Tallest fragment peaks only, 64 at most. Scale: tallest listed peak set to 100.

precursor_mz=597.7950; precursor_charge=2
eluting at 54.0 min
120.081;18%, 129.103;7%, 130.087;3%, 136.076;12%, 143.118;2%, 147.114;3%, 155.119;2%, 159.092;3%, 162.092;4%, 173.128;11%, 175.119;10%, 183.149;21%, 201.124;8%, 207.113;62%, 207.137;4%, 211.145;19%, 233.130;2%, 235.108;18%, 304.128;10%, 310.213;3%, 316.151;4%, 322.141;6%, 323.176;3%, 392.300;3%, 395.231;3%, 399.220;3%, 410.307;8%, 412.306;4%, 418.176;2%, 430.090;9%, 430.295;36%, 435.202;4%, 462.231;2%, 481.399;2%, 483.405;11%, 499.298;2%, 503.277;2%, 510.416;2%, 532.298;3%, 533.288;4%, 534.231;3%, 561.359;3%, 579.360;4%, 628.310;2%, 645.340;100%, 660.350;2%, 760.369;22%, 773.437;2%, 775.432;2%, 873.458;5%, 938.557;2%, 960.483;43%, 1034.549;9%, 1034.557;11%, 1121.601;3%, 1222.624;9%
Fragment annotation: {"y1 +R": 175.119, "y3 +ME": 435.202, "y5 +PL": 645.340, "y5^2": 323.176, "y6 +D": 760.369, "y7 +L": 873.458, "y8 +S": 960.483, "b2 +SF": 235.108, "b3 +S": 322.141, "y3-NH3": 418.176, "y5-NH3": 628.310, "b3-H2O": 304.128, "a2": 207.113, "int SL-CO": 173.128, "int PL-CO": 183.149, "int SL": 201.124, "int PL": 211.145, "int SLD": 316.151, "imm(F)": 120.081}
Suggested sequence: SFSLDPLMER
Conf.: confident, 99%
Modified residues: none
Formula: C52H83N13O17S
Theoretical neutral mass: 1193.5751 Da
Error: +0.3 ppm
Cleavages seen: 6 of 9
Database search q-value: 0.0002
Source protein: Tensin-2 (TNS2, Q63HR2)
Organism: Homo sapiens
Stretches of unproven order: S1-F2, P6-L7, M8-E9

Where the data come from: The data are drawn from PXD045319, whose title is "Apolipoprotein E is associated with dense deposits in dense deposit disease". The analysed material came from Homo sapiens. Experimental condition: material: laser-microdissected glomeruli (FFPE kidney biopsy). Digestion protease: trypsin.